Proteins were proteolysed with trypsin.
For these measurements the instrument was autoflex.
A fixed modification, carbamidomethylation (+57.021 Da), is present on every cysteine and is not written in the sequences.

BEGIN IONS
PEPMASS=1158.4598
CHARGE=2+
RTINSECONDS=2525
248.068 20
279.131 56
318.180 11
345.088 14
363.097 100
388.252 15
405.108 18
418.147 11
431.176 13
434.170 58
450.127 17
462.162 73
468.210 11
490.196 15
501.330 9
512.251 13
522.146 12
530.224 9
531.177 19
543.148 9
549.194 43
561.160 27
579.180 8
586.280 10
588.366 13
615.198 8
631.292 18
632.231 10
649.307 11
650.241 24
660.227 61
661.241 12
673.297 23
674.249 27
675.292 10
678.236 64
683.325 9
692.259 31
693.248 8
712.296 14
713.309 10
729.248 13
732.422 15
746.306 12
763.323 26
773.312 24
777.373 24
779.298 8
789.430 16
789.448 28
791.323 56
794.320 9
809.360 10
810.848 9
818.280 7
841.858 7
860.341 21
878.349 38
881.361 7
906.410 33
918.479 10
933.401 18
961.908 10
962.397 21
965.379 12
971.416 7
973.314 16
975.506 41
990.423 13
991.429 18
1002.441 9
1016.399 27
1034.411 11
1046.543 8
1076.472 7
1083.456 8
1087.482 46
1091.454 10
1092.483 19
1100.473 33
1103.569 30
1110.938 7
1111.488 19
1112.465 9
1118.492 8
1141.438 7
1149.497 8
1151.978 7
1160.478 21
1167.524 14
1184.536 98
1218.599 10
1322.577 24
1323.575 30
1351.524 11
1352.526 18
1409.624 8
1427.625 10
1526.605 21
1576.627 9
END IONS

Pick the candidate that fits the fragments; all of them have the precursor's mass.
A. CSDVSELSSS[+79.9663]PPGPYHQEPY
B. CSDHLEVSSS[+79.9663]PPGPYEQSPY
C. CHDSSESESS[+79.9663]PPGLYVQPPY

Option: A; peptide: CSDVSELSSS[+79.9663]PPGPYHQEPY. Tally of matched b and y ions: 15 for A, 3 for B and 1 for C.

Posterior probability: 98%
What each peak is:
248.068	b2
279.131	y2
345.088	b3-H2O
363.097	b3
431.176	internal DVSE
434.170	a4
462.162	b4
512.251	internal PPGPY
531.177	b5-H2O
549.194	b5
649.307	internal PPGPYH
650.241	a6
660.227	b6-H2O
673.297	y5
678.236	b6
763.323	a7
773.312	b7-H2O
791.323	b7
810.848	y14-H2O++
841.858	b16-H3PO4++
860.341	b8-H2O
878.349	b8
933.401	y7
965.379	b9
990.423	y8
1034.411	b10-H3PO4
1087.482	y9
1167.524	y10-NH3
1184.536	y10
1351.524	y11
1352.526	y11 isotope
1427.625	y13-H3PO4